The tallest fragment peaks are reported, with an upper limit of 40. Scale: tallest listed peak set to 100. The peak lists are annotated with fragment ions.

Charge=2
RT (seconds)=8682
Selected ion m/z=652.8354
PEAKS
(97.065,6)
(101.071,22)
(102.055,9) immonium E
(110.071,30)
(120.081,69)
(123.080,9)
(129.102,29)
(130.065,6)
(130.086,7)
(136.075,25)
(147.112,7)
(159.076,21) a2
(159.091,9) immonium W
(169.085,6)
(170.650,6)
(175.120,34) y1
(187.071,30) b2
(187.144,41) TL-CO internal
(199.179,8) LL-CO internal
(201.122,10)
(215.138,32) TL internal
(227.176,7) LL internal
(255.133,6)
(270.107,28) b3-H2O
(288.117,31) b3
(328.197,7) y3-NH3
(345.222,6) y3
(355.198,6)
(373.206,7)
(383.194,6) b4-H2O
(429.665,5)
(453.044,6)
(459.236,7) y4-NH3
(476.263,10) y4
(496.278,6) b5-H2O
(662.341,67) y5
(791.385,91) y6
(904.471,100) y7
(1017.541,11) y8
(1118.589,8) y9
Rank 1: GETLLEWMGIR, 99%
Elemental formula: C58H93N15O17S | Precursor mass error: -2.5 ppm | Bonds covered: 8 of 10 | Protein: CAAX prenyl protease 2 (MEDL_20371, A0A8S3RCM5) | Position in protein: 68-78 | Species: Mytilus edulis | Neutral mass: 1303.656 Da | Residues whose order the peaks leave open: G1-E2, G9-I10

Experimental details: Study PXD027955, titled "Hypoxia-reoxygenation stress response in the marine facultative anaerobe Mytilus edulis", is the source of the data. The sample under study is from Mytilus edulis. Sample details: material: digestive gland mitochondria; extract: phosphoprotein enrichment; treatment: hypoxia-reoxygenation (10 min anoxia, 15 min reoxygenation). The proteins had been digested by trypsin. Spectra from Q Exactive.